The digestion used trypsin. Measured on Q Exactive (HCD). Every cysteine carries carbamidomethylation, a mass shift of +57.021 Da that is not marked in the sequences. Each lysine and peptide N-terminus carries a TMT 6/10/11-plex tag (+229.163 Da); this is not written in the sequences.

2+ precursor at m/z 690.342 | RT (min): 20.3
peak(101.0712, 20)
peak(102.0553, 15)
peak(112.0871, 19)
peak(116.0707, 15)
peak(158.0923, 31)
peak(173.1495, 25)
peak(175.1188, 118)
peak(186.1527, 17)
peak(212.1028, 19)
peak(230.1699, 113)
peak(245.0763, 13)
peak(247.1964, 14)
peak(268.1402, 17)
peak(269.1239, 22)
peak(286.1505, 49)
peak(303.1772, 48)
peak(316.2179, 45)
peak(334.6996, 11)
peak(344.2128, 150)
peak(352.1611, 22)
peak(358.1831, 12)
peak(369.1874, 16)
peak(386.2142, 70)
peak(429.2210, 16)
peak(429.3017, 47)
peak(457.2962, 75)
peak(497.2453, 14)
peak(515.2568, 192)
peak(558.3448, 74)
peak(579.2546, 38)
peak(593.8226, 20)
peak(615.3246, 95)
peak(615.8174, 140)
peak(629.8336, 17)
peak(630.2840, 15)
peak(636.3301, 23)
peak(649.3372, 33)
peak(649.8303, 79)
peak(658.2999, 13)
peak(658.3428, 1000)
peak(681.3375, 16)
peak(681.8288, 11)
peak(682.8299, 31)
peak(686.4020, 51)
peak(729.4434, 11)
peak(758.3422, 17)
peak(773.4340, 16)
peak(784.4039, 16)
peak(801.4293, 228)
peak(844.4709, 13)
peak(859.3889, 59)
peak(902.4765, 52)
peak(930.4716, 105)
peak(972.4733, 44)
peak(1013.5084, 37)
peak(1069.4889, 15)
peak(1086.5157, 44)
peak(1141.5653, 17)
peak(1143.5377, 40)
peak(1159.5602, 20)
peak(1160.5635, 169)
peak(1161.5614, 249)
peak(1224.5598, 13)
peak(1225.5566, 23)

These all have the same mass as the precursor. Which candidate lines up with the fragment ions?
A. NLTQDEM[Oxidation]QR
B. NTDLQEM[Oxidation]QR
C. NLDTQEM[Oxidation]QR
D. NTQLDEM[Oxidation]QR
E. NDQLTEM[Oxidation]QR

Which one? A, NLTQDEM[Oxidation]QR. Matches (b and y ions) = 9 for A, 6 for B, 7 for C, 7 for D and 6 for E.

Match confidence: confident
Explained peaks:
175.1188,y1+
303.1772,y2+
579.2546,y4+
344.2128,b1+
457.2962,b2+
558.3448,b3+
686.4020,b4+
801.4293,b5+
930.4716,b6+
158.0923,y1-NH3+
286.1505,y2-NH3+
386.2142,y3-CH4SO+
515.2568,y4-CH4SO+
630.2840,y5-CH4SO+
758.3422,y6-CH4SO+
859.3889,y7-CH4SO+
972.4733,y8-CH4SO+
784.4039,b5-NH3+
1013.5084,b7-CH4SO+
1141.5653,b8-CH4SO+
316.2179,a1+
429.3017,a2+
773.4340,a5+
902.4765,a6+
658.3428,precursor-CH4SO++
681.3375,precursor-H2O++
681.8288,precursor-NH3++
101.0712,imm(Q)
102.0553,imm(E)
112.0871,imm(R-NH3)
230.1699,whole tag